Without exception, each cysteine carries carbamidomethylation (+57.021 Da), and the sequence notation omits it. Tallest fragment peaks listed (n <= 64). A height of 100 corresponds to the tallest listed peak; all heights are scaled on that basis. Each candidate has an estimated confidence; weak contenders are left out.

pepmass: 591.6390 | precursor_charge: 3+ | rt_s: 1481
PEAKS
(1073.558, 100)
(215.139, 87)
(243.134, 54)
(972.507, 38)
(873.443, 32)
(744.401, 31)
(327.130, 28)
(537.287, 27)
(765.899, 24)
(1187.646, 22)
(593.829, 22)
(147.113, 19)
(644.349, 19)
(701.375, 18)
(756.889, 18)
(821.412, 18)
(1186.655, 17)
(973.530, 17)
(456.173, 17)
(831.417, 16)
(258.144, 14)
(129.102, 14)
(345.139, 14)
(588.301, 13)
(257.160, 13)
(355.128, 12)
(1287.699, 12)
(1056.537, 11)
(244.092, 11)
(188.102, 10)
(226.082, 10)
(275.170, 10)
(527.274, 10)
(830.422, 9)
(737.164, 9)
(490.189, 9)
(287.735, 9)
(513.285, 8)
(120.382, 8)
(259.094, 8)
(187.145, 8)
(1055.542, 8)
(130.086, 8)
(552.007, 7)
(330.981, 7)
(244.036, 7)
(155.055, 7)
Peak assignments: y1 147.113, y2 275.170, y5 588.301, y6 744.401, y7 873.443, y8 972.507, y9 1073.558, y9²⁺ 537.287, y10 1186.655, y10²⁺ 593.829, y11 1287.699, y11²⁺ 644.349, y12²⁺ 701.375, y13²⁺ 765.899, y14²⁺ 830.422, b2 243.134, y1-H2O 129.102, y1-NH3 130.086, y2-H2O 257.160, y2-NH3 258.144, y9-H2O 1055.542, y9-NH3 1056.537, y13-H2O²⁺ 756.889, y14-H2O²⁺ 821.412, a2 215.139, internal EN-H2O 226.082, internal EN 244.092, internal EE 259.094, internal ENT-H2O 327.130, internal ENT 345.139
Proposed peptide: IEENTLTVERPSEQK (secure)
Modified residues: none
Calculated mass: 1771.8952 Da
Backbone bonds with an ion: 12 of 14
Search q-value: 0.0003
Neutral mass: 1771.895 Da
Order taken from the database: P11-E13

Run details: Digestion enzyme: trypsin. The spectra come from Q Exactive HF, and fragmentation was by HCD.